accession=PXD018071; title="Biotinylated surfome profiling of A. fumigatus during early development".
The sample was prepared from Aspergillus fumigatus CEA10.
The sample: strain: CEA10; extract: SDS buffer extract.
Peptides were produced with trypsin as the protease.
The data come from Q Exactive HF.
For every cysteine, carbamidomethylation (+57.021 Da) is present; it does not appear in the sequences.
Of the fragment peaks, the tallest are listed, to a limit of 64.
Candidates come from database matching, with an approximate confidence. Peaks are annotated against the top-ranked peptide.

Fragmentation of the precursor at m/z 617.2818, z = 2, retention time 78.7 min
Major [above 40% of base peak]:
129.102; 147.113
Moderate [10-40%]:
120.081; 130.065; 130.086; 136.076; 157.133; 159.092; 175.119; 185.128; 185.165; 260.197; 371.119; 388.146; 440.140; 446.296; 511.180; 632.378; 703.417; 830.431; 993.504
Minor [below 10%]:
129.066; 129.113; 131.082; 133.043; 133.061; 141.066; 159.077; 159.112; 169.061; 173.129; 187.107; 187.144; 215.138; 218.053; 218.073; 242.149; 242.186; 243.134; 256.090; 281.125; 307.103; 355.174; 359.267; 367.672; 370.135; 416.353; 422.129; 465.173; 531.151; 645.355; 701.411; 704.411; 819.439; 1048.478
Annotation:
- y1-H2O, 129.102
- y1-NH3, 130.086
- Imm-C(cam), 133.043
- a2, 141.066
- y1, 147.113
- Imm-W, 159.092
- b2, 169.061
- y2-H2O, 242.186
- b3, 256.090
- y2, 260.197
- y3, 359.267
- b4, 371.119
- y4, 446.296
- b5, 531.151
- y5, 632.378
- y6, 703.417
- y9-NH3, 1048.478
Match: (pyro)-QGSDCAWSVLK - very strong, 99%
Mass error: -0.4 ppm | Bond coverage: 9 of 10 | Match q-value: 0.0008 | From protein: Nephrocystin 3-like N-terminal domain-containing protein (KXV57_000471, A0A9P8N8D5) | Position in protein: 1078-1088 | Taxon: Aspergillus fumigatus | Measured neutral mass: 1232.549 Da